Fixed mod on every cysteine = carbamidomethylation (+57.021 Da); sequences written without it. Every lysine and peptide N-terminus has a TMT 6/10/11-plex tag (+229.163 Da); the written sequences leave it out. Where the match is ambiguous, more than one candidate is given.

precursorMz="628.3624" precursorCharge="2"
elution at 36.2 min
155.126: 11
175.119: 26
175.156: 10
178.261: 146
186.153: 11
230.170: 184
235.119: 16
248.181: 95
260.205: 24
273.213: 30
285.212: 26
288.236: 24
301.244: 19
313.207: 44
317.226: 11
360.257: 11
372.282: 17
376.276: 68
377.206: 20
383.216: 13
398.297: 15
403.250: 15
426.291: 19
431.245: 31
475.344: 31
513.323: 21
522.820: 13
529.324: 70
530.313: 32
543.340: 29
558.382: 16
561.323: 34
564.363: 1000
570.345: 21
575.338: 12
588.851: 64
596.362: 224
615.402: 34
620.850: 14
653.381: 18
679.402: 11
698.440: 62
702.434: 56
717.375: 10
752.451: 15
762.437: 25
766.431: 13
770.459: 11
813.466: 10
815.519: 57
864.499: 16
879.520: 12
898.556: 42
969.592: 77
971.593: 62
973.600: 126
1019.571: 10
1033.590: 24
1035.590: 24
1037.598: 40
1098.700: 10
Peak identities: y1 +K at 376.276, y2 +V at 475.344, y4 +GM(ox) at 679.402, y5 +S at 766.431, y6 +L at 879.520, b1 +M(ox) at 377.206, y3-64 at 558.382, y4-64 at 615.402, y5-64 at 702.434, y6-64 at 815.519, b2-64 at 426.291, b3-64 at 513.323, b4-64 at 570.345, p-64(2+) at 596.362, cleaved tag at 230.170
Potential peptides:
1. M(ox)LSGM(ox)VK (prob. 0.90)
Modifications: oxidation on M1 and oxidation on M5 | Calculated monoisotopic mass: 1254.7082 Da | Error: +1.7 ppm | Intensity explained: 24% | Bond coverage: 5 of 6 | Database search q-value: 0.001 | Measured neutral mass: 1254.710 Da

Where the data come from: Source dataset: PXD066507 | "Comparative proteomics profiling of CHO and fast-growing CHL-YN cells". The analysed material came from Cricetulus griseus. Recorded for this sample: tmt channels: CHO-K1-IgG cells, CHL-YN-IgG cells, lung tissue (triplicates); fraction: 24. The peptides result from digestion with trypsin. The mass spectrometer used was Orbitrap Fusion Lumos, with HCD as the fragmentation method.